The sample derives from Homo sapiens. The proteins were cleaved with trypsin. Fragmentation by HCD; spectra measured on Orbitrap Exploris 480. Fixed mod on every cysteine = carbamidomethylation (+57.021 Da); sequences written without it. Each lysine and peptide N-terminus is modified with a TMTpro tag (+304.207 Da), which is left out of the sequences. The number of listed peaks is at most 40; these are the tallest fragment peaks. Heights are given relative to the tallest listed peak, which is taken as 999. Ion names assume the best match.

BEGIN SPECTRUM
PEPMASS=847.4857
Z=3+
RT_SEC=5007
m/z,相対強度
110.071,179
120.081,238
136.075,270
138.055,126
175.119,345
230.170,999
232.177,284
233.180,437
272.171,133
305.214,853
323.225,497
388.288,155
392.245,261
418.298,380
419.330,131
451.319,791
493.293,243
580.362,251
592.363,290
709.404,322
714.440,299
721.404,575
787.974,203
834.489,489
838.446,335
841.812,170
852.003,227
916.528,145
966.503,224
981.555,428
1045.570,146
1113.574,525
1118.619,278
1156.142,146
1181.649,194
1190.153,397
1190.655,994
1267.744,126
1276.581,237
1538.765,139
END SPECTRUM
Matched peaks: none made
Peptide matches: unidentified
Measured neutral mass: 2539.435 Da